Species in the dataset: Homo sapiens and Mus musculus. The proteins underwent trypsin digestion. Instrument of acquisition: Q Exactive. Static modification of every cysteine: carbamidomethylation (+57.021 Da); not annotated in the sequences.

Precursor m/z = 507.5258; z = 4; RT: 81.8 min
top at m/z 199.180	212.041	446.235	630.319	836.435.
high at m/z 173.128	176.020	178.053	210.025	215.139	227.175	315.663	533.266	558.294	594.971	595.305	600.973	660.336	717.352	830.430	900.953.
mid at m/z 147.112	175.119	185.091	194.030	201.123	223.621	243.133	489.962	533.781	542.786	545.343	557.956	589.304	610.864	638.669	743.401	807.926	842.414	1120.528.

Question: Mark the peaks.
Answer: 175.119 (y1 +R), 446.235 (y4 +PSS), 223.621 (y4^2), 533.266 (y5 +S), 630.319 (y6 +P), 315.663 (y6^2), 717.352 (y7 +S), 830.430 (y8 +L), 743.401 (y13^2), 807.926 (y14^2 +E), 836.435 (y15^2 +G), 557.956 (y15^3), 900.953 (y16^2 +E), 600.973 (y16^3), 638.669 (y17^3 +L), 227.175 (b2 +LL), 199.180 (a2), 173.128 (int LS-CO), 185.091 (int SP), 201.123 (int LS), 215.139 (int LE-CO), 243.133 (int LE), 558.294 (y15^3 13C)

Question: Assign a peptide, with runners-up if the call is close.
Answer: LLEGEEERLKLSPSPSSR
Assignment confidence: 99%
Runners-up: none

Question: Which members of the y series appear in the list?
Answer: y1, y4, y5, y6, y7, y8, y13, y14, y15, y16 and y17.

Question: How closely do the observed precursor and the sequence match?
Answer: Calculated m/z: 507.5246; error: +2.3 ppm.

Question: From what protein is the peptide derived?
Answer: Lamin-B1 (LMNB1, P20700, Homo sapiens), residues 380 to 397; it is shared, with other genes numbering 3.

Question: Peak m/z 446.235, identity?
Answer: The ion at m/z 446.235 is y4, corresponding to the last 4 residues (PSSR), charge 1+.